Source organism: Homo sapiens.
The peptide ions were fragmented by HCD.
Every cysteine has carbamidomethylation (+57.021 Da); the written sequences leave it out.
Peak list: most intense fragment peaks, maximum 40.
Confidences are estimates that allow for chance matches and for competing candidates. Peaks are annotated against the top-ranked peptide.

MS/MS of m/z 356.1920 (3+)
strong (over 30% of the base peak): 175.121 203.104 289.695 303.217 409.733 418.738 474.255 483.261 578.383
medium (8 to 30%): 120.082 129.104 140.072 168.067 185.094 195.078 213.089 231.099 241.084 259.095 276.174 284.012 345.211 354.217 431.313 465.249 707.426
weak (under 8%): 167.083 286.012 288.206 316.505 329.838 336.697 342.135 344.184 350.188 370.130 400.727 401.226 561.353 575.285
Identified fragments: 175.121 y1; 303.217 y2; 431.313 y3; 578.383 y4; 289.695 y4²⁺; 707.426 y5; 354.217 y5²⁺; 418.738 y6²⁺; 483.261 y7²⁺; 231.099 b2; 561.353 y4-NH3; 345.211 y5-H2O²⁺; 409.733 y6-H2O²⁺; 474.255 y7-H2O²⁺; 213.089 b2-H2O; 342.135 b3-H2O; 203.104 a2; 350.188 parent-H2O³⁺; 241.084 int. EE-H2O; 259.095 int. EE; 276.174 int. FK; 120.082 Imm-F
Rank 1: TEEEFKKR
Posterior probability: 99%
Formula: C46H75N13O16
Monoisotopic mass: 1065.5455 Da
Error: +8.1 ppm
Share of listed intensity explained: 82%
Cleavages seen: 7 of 7
Measured neutral mass: 1065.554 Da